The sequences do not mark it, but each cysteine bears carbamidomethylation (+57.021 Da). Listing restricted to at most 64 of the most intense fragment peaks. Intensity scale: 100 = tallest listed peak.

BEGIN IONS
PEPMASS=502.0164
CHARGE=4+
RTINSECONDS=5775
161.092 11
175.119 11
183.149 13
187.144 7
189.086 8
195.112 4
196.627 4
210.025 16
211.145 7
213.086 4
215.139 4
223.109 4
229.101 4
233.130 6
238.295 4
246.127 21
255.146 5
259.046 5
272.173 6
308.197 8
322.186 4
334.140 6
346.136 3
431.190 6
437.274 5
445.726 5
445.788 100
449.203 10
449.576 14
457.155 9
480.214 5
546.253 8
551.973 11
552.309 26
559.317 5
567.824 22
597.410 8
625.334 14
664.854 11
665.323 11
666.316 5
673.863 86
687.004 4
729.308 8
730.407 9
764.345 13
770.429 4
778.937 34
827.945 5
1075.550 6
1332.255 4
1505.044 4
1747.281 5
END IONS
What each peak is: 175.12 -> y1, 272.17 -> y2, 597.41 -> y5, 445.79 -> y7^2+, 567.82 -> y9^2+, 625.33 -> y10^2+, 673.86 -> y11^2+, 449.58 -> y11^3+, 730.41 -> y12^2+, 778.94 -> y13^2+, 551.97 -> y14^3+, 189.09 -> b2, 449.20 -> b4, 546.25 -> b5, 255.15 -> y2-NH3, 437.27 -> y7-NH3^2+, 559.32 -> y9-NH3^2+, 664.85 -> y11-H2O^2+, 770.43 -> y13-NH3^2+, 334.14 -> b3-H2O, 431.19 -> b4-H2O, 161.09 -> a2, 183.15 -> PL-CO internal, 195.11 -> PP internal, 211.15 -> PL internal, 213.09 -> PD internal, 308.20 -> PPL internal, 457.16 -> PDED internal
Leading candidate: TSYPPLPDEDHRLLVPR
Estimated probability: 0.99
Mass error: -3.2 ppm | Cleavages seen: 11 of 16

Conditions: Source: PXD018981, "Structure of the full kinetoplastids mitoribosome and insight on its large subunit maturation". Species in the dataset: Leishmania tarentolae and Trypanosoma cruzi cruzi. Proteins were digested with trypsin. The measurements were made on Q Exactive.